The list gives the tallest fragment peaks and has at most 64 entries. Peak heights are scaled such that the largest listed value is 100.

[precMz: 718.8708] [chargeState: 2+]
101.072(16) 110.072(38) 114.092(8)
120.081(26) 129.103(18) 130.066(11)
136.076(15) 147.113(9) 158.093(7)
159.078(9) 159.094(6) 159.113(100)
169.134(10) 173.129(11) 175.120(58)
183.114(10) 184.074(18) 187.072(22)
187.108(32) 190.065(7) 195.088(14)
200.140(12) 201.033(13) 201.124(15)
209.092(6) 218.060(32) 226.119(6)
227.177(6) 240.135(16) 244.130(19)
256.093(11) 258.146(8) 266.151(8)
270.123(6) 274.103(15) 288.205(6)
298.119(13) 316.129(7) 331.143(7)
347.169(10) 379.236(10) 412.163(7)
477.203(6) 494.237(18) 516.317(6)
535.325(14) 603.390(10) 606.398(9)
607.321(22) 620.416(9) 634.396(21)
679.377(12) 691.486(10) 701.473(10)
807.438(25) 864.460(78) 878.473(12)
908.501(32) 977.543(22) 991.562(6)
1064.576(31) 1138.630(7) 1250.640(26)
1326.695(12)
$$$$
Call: SVGESLGSILFGDR - 99%
Modifications: none | Molecular formula: C62H101N17O22 | Monoisotopic mass: 1435.7307 Da | Mass error: -2.5 ppm | Share of listed intensity explained: 56% | Cleavages seen: 10 of 13 | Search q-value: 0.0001 | Observed mass: 1435.727 Da | Order taken from the database: S1-V2, S8-I9, G12-D13
Explained peaks: 120.081 (imm. F); 158.093 (y1-NH3); 159.078 (GE-CO internal); 159.113 (a2); 173.129 (SL-CO internal); 175.120 (y1); 183.114 (SL-H2O internal); 187.072 (GE internal); 187.108 (b2); 201.124 (SL internal); 226.119 (b3-H2O); 227.177 (IL internal); 240.135 (SLG-H2O internal); 244.130 (b3); 256.093 (GES-H2O internal); 258.146 (SLG internal); 274.103 (GES internal); 347.169 (y3); 494.237 (y4); 607.321 (y5); 807.438 (y7); 864.460 (y8); 977.543 (y9); 1064.576 (y10); 1250.640 (y12)

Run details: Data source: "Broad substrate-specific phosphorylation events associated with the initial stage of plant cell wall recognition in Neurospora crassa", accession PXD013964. Source species: Neurospora crassa. Conditions of this sample: strain: FGSC 2489; genotype: wild type; medium: Vogel's salts, pre-grown on 2% sucrose; treatment: D-xylose; dose: 2 mM; time: 2 minute. Protease: trypsin. Mass spectrometer: Q Exactive.